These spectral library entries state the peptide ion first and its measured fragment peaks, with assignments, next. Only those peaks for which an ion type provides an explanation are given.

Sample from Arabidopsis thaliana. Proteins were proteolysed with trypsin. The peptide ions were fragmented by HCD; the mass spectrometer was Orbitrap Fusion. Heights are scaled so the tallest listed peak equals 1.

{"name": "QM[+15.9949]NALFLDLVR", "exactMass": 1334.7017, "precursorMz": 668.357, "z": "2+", "m_z": [101.070,175.119,259.075,274.188,373.119,387.272,444.155,502.306,615.380,659.355,762.453,875.538,1060.615], "rel": [0.098,0.134,0.185,0.190,0.599,0.252,0.484,0.210,0.214,0.785,1.000,0.698,0.490], "assignment": ["a1","y1","b2-NH3","y2","b3-NH3","y3","b4-NH3","y4","y5","p-H2O(2+)","y6","y7","y9"]}
Posterior probability: 99%

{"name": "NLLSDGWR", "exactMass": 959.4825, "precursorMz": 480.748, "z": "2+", "m_z": [86.096,88.039,159.092,175.119,200.140,228.134,341.220,418.221,533.242,620.279,733.363], "rel": [0.554,0.078,0.072,0.157,1.000,0.280,0.105,0.456,0.126,0.540,0.908], "assignment": ["imm L/I","imm D","imm W","y1","a2","b2","b3","y3","y4","y5","y6"]}
Posterior probability: 99%

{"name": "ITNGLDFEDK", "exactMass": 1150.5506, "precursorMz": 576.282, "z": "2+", "m_z": [84.081,86.096,87.055,120.081,129.102,130.086,147.113,172.072,187.144,197.129,215.139,216.098,235.108,262.140,263.103,273.120,285.156,286.142,311.172,373.173,386.204,391.183,392.145,400.184,511.231,538.251,653.278,766.362,823.383,920.406,937.426,1038.473], "rel": [0.035,1.000,0.051,0.048,0.121,0.044,0.108,0.078,0.762,0.098,0.390,0.084,0.047,0.270,0.052,0.080,0.063,0.042,0.041,0.119,0.052,0.148,0.043,0.063,0.048,0.304,0.298,0.077,0.223,0.108,0.246,0.104], "assignment": ["imm K-NH3","imm L/I","imm N","imm F","y1-H2O","y1-NH3","y1","int(NG)","a2","b2-H2O","b2","int(TN)","int(DF-CO)","y2","int(DF)","int(TNG)","int(NGL)","int(GLD)","b3-H2O","y3-H2O","b4","y3","int(DFE)","int(NGLD)","y9-NH3(2+)","y4","y5","y6","y7","y8-NH3","y8","y9"]}
Posterior probability: 99%

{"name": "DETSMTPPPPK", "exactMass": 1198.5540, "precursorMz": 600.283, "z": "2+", "m_z": [104.053,129.102,130.087,147.113,195.113,217.083,244.166,245.078,323.208,328.116,341.219,346.125,415.145,438.271,535.325,636.371,767.412,854.442,955.488], "rel": [0.044,0.301,0.098,0.224,0.060,0.458,0.189,0.488,0.049,0.110,0.436,0.100,0.132,0.391,1.000,0.255,0.169,0.332,0.243], "assignment": ["imm M","y1-H2O","y1-NH3","y1","int(PP)","a2","y2","b2","y3-H2O","b3-H2O","y3","b3","b4-H2O","y4","y5","y6","y7","y8","y9"]}
Posterior probability: 99%